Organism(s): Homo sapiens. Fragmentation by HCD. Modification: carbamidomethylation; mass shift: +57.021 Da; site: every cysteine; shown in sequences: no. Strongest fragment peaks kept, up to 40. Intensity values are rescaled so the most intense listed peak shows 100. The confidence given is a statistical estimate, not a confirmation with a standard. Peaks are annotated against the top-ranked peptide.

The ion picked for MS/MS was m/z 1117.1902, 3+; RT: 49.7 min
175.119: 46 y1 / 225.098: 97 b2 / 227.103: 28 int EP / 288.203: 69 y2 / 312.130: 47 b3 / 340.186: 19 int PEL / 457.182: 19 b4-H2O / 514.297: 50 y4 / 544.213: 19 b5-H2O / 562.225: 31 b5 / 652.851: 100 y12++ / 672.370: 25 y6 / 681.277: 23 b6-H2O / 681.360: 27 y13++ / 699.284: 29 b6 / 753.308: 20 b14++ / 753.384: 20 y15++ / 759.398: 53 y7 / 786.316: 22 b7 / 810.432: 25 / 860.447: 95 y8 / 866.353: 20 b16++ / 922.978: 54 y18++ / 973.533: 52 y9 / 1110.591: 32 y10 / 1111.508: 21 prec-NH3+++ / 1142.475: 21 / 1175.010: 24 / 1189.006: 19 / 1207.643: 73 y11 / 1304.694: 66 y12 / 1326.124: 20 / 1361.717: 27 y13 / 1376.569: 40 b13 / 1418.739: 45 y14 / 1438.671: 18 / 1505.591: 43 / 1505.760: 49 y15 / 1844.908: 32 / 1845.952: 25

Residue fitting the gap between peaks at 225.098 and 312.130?
Difference 87.032, in line with serine (S) (residue mass 87.032).

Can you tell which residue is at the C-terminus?
Residue: arginine (R).

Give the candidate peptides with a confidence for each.
SHSYSHSSSSLSEEPELSGGPPHITSSAPELR, high, 99%

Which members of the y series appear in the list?
y1, y2, y4, y6, y7, y8, y9, y10, y11, y12, y13, y14, y15 and y18.